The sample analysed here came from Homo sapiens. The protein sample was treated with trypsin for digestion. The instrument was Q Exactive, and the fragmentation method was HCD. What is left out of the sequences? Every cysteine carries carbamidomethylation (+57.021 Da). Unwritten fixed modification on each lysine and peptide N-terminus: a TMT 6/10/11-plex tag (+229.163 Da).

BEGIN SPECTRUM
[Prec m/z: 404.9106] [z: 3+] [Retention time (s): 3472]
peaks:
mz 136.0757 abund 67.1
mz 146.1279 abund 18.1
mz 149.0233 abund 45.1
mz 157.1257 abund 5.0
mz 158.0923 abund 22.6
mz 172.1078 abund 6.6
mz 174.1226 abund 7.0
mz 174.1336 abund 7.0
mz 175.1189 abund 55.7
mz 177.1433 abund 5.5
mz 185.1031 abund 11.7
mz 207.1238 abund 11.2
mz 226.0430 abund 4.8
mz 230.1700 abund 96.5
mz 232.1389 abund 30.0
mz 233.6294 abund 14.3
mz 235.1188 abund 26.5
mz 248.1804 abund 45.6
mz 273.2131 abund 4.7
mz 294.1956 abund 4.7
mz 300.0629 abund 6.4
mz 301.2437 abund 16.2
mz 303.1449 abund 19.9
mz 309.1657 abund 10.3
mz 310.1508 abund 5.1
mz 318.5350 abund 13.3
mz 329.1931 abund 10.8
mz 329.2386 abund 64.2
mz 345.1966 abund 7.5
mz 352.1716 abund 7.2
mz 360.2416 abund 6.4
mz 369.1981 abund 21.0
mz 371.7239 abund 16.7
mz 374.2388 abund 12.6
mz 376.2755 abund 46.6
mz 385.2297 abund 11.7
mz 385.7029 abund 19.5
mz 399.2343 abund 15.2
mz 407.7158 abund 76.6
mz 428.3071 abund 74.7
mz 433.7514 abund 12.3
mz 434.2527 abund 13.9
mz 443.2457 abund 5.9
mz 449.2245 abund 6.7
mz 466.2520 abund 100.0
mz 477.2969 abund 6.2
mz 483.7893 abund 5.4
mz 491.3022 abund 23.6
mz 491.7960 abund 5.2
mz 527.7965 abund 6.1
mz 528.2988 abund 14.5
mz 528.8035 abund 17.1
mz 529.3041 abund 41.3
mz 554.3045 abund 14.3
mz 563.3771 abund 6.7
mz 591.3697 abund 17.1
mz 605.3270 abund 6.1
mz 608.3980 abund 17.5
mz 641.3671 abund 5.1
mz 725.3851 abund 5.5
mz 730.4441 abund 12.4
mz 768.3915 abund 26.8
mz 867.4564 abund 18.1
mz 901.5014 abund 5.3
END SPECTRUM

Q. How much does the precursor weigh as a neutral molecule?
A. Result 1211.710 Da; calc: (m/z − 1.00728) × 3.

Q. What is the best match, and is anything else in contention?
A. VVYRPHGR
How sure: 0.99

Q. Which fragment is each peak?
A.
466.2520 → y4
230.1700 → cleaved tag
428.3071 → b2
136.0757 → imm. Y
329.2386 → b1
175.1189 → y1
232.1389 → y2
768.3915 → y6-NH3
235.1188 → internal-PH
158.0923 → y1-NH3
369.1981 → y3
867.4564 → y7-NH3
591.3697 → b3
301.2437 → a1
399.2343 → p-NH3+++
233.6294 → y4++
374.2388 → b4++
730.4441 → b4-NH3
185.1031 → y3++
207.1238 → internal-PH-CO
352.1716 → y3-NH3
563.3771 → a3
449.2245 → y4-NH3
605.3270 → y5-NH3

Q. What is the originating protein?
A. Collagen alpha-1(XII) chain (COL12A1, Q99715), residues 1028 to 1035.

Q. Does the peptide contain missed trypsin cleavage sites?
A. There are none.

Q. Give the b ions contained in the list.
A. b1, b2, b3 and b4.

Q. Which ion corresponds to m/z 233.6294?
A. The ion y4++ gives the peak at m/z 233.6294; it corresponds to the last 4 residues (PHGR), charge 2+.